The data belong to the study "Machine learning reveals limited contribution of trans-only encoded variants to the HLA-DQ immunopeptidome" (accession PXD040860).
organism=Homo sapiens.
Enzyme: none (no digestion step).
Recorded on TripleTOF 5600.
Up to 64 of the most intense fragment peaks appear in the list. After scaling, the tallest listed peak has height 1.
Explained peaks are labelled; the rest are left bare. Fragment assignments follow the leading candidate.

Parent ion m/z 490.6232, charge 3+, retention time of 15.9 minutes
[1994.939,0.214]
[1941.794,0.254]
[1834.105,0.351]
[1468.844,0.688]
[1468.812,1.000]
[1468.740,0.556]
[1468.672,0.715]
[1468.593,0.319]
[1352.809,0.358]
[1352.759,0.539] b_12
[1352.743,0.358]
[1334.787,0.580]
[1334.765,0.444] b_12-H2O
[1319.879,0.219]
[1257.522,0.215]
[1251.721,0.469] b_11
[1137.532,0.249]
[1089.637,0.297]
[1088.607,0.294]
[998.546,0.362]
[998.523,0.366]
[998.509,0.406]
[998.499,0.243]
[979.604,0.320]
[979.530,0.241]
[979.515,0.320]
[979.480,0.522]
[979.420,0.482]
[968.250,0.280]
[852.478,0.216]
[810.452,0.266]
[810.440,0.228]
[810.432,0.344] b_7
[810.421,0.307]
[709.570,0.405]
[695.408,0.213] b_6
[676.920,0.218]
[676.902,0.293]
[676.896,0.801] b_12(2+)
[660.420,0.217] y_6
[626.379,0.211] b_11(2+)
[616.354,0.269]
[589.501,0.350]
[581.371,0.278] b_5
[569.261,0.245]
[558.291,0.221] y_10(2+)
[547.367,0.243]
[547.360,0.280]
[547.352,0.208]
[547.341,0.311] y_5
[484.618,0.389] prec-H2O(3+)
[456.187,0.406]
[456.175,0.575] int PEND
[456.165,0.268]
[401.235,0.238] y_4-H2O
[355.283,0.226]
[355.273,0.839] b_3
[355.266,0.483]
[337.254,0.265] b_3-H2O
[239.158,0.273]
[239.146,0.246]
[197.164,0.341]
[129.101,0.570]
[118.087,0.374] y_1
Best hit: KIIPENDIKSLTV
Estimated probability: 99%
Modifications: none; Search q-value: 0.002; Source protein: Nucleosome-remodeling factor subunit BPTF (BPTF, Q12830); Taxon: Homo sapiens; Neutral mass: 1468.848 Da; Order not fixed by the main ion series: K1-I3, P4-E5, K9-L11